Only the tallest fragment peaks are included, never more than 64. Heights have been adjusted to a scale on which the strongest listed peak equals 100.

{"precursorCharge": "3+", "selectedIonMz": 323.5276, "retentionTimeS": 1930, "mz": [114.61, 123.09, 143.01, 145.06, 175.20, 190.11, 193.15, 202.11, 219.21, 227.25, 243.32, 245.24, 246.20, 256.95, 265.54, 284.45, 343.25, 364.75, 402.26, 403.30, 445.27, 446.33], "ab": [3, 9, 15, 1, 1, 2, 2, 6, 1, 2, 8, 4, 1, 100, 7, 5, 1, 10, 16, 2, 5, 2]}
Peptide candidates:
1. VAREGLPAR (60%)
Precursor neutral mass: 967.561 Da
Marked peaks:
143.01: a2
256.95: y5^2 or b5^2

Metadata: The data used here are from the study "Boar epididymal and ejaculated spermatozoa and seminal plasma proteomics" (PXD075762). Sample species: Sus scrofa domesticus. SDS protein extraction, SDS-PAGE (4-20%) cut into 20 bands, in-gel digestion, C18 zip-tip cleanup; nanoLC (PepMap C18 50 cm, 90 min gradient) on LTQ Orbitrap Velos, positive DDA top-20 CID. Experimental condition: strain: Pietrain; material: epididymal spermatozoa; health: mature fertile; fraction: gel band 16; extract: SDS extraction, SDS-PAGE in-gel tryptic digest. Proteolytic enzyme: trypsin. The measurements used LTQ Orbitrap Velos as the mass spectrometer and CID for fragmentation. Fragments were measured at unit resolution, so match them within 0.5 m/z.